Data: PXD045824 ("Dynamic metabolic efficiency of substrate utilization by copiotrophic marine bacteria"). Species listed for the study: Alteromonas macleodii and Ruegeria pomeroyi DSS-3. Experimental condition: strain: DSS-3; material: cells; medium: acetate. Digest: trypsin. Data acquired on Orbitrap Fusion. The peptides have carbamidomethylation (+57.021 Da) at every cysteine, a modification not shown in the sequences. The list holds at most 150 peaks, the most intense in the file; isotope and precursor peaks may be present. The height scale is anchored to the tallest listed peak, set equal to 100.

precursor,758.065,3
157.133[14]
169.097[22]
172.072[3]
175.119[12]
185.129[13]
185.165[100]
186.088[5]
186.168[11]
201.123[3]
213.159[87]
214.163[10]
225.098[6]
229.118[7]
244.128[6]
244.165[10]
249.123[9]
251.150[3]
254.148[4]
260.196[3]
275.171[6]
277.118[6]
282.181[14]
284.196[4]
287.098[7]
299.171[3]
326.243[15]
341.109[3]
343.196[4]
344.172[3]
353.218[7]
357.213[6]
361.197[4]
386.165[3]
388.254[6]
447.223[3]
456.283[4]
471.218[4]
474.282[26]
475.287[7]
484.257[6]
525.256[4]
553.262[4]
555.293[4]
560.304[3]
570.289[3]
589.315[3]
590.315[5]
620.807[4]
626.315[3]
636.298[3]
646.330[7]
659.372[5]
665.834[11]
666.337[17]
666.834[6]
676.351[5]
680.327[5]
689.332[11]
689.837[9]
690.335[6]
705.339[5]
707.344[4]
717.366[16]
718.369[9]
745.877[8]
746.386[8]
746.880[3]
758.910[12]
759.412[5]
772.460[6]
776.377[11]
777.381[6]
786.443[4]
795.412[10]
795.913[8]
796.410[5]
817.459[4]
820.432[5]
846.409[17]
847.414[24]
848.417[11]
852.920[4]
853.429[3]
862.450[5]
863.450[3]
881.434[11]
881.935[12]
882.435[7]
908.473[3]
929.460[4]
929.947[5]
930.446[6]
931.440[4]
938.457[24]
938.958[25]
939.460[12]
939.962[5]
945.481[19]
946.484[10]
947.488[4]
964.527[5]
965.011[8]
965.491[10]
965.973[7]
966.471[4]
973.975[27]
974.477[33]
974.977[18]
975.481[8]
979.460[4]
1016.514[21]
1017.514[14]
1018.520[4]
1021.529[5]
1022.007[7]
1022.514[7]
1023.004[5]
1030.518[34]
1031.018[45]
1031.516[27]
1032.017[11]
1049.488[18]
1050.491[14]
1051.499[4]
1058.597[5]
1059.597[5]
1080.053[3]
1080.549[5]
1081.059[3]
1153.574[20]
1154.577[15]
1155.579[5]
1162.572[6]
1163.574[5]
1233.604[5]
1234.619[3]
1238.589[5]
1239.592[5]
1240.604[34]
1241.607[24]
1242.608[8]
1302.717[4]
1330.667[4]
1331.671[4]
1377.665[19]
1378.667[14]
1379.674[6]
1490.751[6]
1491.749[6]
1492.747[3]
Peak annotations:
175.119: y1+ +R
361.197: y2+ +W
474.282: y3+ +I
646.330: y5+ +GD
717.366: y6+ +A
846.409: y7+ +E
945.481: y8+ +V
1016.514: y9+ +A
1153.574: y10+ +H
1240.604: y11+ +S
620.807: y11++
1377.665: y12+ +H
689.332: y12++
1490.751: y13+ +L
745.877: y13++
795.412: y14++ +V
852.920: y15++ +D
881.434: y16++ +G
938.457: y17++ +N
973.975: y18++ +A
1030.518: y19++ +L
1080.053: y20++ +V
213.159: b2+ +IV
326.243: b3+ +L
344.172: y2-NH3+
680.327: y12-H2O++
929.460: y17-H2O++
929.947: y17-NH3++
1022.007: y19-NH3++
185.165: a2+
157.133: internal LA-CO
172.072: internal NG
185.129: internal LA
186.088: internal AN
201.123: internal VE-CO
225.098: internal HS
229.118: internal VE
251.150: internal LH
284.196: internal VLA
287.098: internal NGD
299.171: internal LAN
386.165: internal NGDV
186.168: a2+ M+1
214.163: b2+ M+1
475.287: y3+ M+1
689.837: y12++ M+1
690.335: y12++ M+2
718.369: y6+ M+1
795.913: y14++ M+1
796.410: y14++ M+2
853.429: y15++ M+1
881.935: y16++ M+1
882.435: y16++ M+2
930.446: y17-NH3++ M+1
938.958: y17++ M+1
939.460: y17++ M+2
939.962: y17++ M+3
946.484: y8+ M+1
947.488: y8+ M+2
974.477: y18++ M+1
974.977: y18++ M+2
975.481: y18++ M+3
1017.514: y9+ M+1
1018.520: y9+ M+2
1022.514: y19-NH3++ M+1
1031.018: y19++ M+1
1031.516: y19++ M+2
1032.017: y19++ M+3
1080.549: y20++ M+1
1081.059: y20++ M+2
1154.577: y10+ M+1
1155.579: y10+ M+2
1241.607: y11+ M+1
1242.608: y11+ M+2
1378.667: y12+ M+1
1379.674: y12+ M+2
1491.749: y13+ M+1
1492.747: y13+ M+2
Peptide call: IVLANGDVLHSHAVEAGDIWR, almost certain
Modifications: none
Chemical formula: C101H158N30O30
Intensity explained: 70%
Protein: Isocitrate dehydrogenase [NADP] (icd, Q5LKR6)
Residues: 437-457
Precursor neutral mass: 2271.173 Da
Residues whose order the peaks leave open: G17-D18
Looks chimeric with: FEDGGFSVSVDDIK/2 at m/z 757.85, with y2+ 260.196, b2+ 277.118, y5+ 589.315, y6+ 676.351, y8+ 862.450, y12+ 1238.589